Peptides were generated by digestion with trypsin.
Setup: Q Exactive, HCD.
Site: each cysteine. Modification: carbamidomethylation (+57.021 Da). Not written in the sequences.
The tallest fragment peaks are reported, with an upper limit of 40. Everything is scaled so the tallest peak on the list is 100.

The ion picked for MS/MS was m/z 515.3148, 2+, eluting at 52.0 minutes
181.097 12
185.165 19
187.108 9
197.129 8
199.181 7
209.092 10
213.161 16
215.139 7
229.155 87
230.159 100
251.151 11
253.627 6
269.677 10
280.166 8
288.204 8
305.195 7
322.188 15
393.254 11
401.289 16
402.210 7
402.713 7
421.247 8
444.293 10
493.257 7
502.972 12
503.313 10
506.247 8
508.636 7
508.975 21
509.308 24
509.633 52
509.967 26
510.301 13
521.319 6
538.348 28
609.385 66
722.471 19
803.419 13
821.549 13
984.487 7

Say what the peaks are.
181.097 a2 | 209.092 b2 | 269.677 y4 2+ | 280.166 a3 | 288.204 y2 | 305.195 y5 2+ | 322.188 int IAH | 393.254 a4 | 401.289 y3 | 421.247 b4 | 521.319 y4-NH3 | 538.348 y4 | 609.385 y5 | 722.471 y6

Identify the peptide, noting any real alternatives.
(-17.03)-QPVIAHLIR, 99%

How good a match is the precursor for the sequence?
The error is +1.9 ppm, given a calculated m/z of 515.3138.

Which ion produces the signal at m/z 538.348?
Assignment for m/z 538.348: y4, i.e. the last 4 residues (HLIR), charge 1+.

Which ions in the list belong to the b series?
b2 and b4.